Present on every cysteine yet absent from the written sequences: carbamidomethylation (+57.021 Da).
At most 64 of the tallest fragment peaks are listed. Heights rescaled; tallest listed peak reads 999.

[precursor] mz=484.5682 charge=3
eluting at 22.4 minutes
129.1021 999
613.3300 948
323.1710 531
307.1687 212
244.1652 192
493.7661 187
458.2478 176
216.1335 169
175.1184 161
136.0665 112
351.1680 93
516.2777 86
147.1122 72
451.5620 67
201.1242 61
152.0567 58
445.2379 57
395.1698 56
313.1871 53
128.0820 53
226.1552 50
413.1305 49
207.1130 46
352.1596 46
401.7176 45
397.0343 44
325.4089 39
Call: QGS(ph)LASSKPASNPK
Reliability: firm
Calculated monoisotopic mass: 1450.6817 Da; Error: +0.7 ppm; Explained intensity: 69%; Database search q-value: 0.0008; Source protein: A-kinase anchor protein 11 (AKAP11, Q9UKA4); Position in protein: 1609-1622; Protein's organism: Homo sapiens; Observed mass: 1450.683 Da; Residues the ladder does not order: Q1-L4, S6-K8, S11-N12
Peak identities: {"129.1021": "y1-H2O", "147.1122": "y1", "216.1335": "internal SK", "226.1552": "y2-H2O", "244.1652": "y2", "307.1687": "y6^2", "313.1871": "internal SKP", "445.2379": "y4", "458.2478": "y9^2", "493.7661": "y10^2", "516.2777": "y5", "613.3300": "y6"}

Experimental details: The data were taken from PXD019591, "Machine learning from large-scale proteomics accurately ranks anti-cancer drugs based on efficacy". Biological source: Homo sapiens. Conditions of this sample: material: cancer cell line. The peptides result from digestion with trypsin. Spectra were acquired on Q Exactive Plus.